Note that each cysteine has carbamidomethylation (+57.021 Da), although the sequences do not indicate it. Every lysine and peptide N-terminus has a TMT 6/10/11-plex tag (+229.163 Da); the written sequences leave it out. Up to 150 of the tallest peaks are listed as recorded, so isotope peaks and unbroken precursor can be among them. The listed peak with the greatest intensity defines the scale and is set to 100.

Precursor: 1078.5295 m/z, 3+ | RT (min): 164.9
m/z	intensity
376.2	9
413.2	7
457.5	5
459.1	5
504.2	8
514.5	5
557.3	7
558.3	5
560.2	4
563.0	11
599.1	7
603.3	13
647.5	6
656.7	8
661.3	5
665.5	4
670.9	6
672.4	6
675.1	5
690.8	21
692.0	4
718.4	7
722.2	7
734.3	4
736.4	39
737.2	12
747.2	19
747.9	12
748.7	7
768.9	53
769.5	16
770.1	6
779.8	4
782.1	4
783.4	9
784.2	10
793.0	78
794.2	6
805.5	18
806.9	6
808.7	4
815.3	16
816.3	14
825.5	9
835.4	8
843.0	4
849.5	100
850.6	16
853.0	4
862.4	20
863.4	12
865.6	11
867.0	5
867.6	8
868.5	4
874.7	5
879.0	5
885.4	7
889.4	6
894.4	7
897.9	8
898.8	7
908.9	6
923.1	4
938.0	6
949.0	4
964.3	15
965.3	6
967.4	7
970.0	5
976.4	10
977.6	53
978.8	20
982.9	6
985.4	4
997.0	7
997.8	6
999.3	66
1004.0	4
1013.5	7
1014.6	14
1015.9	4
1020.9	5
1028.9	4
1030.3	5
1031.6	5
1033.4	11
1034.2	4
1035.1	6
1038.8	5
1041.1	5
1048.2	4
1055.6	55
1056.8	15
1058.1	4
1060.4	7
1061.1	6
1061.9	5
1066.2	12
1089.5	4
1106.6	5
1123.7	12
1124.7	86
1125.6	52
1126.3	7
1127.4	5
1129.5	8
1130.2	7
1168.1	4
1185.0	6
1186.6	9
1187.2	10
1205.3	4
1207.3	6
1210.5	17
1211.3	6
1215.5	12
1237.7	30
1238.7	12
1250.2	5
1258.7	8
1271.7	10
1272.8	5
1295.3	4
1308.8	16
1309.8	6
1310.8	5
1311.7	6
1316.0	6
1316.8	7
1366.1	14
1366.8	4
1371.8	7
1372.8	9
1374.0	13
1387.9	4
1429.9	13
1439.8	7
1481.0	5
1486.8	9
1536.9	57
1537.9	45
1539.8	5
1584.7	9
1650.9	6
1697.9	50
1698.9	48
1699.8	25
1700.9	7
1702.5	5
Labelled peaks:
514.5  b2
563.0  y8++
656.7  b9++
736.4  b10++
768.9  y12++
793.0  b11++
805.5  y5
825.5  y13++
849.5  b12++
865.6  b5
897.9  b13++
977.6  y7
978.8  y7 13C
999.3  b15++
1055.6  b16++
1124.7  y8
1125.6  y8 13C
1129.5  b17++
1186.6  b18++
1215.5  b19++
1237.7  y9
1238.7  y9 13C
1258.7  y20++ or b20++
1308.8  y10
1309.8  y10 13C
1311.7  b9
1366.1  b22++
1429.9  b23++
1439.8  y11
1536.9  y12
1537.9  y12 13C
1584.7  b11
1697.9  b12
1698.9  b12 13C
Candidate: HFFGFTDDDCLLPMAIFN(deam)GSDVQK, 0.95
PTMs: deamidation on N18; Precursor error: +1.6 ppm; Matched intensity: 54%; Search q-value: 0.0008; Protein: Calponin-homology (CH) domain-containing protein (PAPYR_2398, A0ABQ8UUW7); Species: Paratrimastix pyriformis; Neutral mass: 3232.567 Da

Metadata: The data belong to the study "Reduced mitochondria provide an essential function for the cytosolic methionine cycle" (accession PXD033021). Species of origin: Paratrimastix pyriformis. The sample: material: cells; tmt channels: differential centrifugation subcellular fractions (LOPIT). Digested with trypsin. Spectra were recorded on Orbitrap Fusion using CID fragmentation. Fragment masses are of low resolution, good to about 0.5 m/z.